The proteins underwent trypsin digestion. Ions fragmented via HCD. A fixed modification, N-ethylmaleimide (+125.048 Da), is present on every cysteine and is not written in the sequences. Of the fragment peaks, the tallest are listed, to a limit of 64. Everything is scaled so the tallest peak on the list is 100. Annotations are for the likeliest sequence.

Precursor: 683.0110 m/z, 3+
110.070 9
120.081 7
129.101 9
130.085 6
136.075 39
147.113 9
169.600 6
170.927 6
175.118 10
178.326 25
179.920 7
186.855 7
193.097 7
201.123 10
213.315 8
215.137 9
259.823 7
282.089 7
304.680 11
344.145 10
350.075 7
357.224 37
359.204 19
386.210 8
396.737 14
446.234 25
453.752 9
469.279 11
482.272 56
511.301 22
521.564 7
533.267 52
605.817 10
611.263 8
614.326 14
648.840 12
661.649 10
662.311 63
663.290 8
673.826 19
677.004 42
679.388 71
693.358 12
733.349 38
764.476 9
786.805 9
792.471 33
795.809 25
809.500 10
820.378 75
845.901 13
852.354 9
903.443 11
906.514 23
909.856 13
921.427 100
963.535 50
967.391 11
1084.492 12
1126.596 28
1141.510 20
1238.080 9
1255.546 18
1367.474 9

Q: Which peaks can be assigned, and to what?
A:
  921.427 y9+
  820.378 y8+
  679.388 b7+
  662.311 y6+
  482.272 b10++
  533.267 y5+
  963.535 b10+
  677.004 parent-H2O+++
  136.075 imm Y
  733.349 y7+
  357.224 b3+
  792.471 b8+
  1126.596 b11+
  446.234 y4+
  906.514 b9+
  511.301 b5+
  1141.510 y11+
  359.204 y3+
  1255.546 y12+
  614.326 b12++
  396.737 b8++
  845.901 y17++
  693.358 b14++
  1084.492 y10+
  648.840 b13-H2O++
  304.680 b6++
  605.817 b12-NH3++
  175.118 y1+
  201.123 internal SL
  764.476 a8+

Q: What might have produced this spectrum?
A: RSLPGPALNGYTSAESSPSR (very strong)